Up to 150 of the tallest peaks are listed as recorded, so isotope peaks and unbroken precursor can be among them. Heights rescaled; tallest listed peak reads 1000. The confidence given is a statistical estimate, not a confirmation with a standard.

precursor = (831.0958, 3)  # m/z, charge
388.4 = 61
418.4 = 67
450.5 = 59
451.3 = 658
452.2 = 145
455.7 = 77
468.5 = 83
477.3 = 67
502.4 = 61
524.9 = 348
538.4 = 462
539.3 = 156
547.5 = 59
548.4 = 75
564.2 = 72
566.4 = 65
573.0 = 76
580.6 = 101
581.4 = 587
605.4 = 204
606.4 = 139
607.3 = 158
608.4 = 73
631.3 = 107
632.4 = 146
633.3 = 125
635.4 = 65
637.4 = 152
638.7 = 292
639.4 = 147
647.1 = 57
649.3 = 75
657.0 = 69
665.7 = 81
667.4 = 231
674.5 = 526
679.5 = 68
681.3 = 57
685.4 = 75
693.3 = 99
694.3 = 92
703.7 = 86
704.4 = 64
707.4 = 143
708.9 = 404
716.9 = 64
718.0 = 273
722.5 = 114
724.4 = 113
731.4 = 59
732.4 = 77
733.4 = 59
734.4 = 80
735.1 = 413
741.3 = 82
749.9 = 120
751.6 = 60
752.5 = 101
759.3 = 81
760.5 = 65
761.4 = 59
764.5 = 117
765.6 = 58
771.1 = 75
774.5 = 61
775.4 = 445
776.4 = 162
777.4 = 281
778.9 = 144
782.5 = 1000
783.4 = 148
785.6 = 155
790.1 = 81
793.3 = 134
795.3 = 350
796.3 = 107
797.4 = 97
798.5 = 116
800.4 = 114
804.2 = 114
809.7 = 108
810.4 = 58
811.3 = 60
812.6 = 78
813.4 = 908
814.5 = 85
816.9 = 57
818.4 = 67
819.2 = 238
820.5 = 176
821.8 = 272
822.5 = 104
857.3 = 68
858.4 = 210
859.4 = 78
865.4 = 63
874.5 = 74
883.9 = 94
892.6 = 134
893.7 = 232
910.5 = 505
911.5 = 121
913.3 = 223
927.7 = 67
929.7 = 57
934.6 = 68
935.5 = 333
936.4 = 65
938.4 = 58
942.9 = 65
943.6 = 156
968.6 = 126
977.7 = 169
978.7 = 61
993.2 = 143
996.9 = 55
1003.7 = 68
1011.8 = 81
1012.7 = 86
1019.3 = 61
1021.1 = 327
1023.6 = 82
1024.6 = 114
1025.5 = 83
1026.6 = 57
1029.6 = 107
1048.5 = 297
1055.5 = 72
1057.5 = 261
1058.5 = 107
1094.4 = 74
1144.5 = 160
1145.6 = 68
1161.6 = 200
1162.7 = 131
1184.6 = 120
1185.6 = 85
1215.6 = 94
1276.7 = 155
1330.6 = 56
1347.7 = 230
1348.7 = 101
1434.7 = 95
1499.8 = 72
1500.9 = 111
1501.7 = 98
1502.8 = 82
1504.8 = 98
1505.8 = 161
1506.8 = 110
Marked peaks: {"451.3": "y1", "452.2": "y1 13C", "455.7": "y5 2+", "524.9": "b7 2+", "538.4": "y2", "539.3": "y2 13C", "581.4": "b8 2+", "667.4": "y3", "674.5": "b10 2+", "707.4": "b4", "708.9": "b11-H2O 2+", "718.0": "b11 2+", "722.5": "y10 2+", "778.9": "y11 2+", "782.5": "y4", "783.4": "y4 13C", "910.5": "y5", "911.5": "y5 13C", "935.5": "b6", "936.4": "b6 13C", "977.7": "b15 2+", "1021.1": "b16 2+", "1048.5": "b7", "1057.5": "y6", "1058.5": "y6 13C", "1144.5": "y7", "1145.6": "y7 13C", "1161.6": "b8", "1162.7": "b8 13C", "1215.6": "y8", "1276.7": "b9", "1330.6": "y9", "1347.7": "b10", "1348.7": "b10 13C", "1434.7": "b11"}
Rank 1: (tmtpro)-SAEDLDLLN(deam)ASFQDESK(tmtpro) - almost certain
Mods: a TMTpro tag on the N-terminus, deamidation on N9 and a TMTpro tag on K17 | Mass error: +1.3 ppm | Intensity explained: 40% | Bonds covered: 12 of 16 | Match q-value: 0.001 | Protein match: Synaptojanin-1 (Synj1, Q62910) | Protein positions: 820-836 | Residues the ladder does not order: S1-D4, L5-D6

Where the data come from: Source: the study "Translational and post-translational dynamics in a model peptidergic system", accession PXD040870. Sampled organism(s): Rattus norvegicus. Sample details: strain: Sprague Dawley; material: supraoptic nucleus (neuronal cell bodies); group: treatments mixed within TMT plex: control and 48 h water deprivation; fraction: 13. Digestion: trypsin. Instrument: Orbitrap Fusion Lumos; fragmentation: CID. Fragment m/z values are accurate only to about 0.5.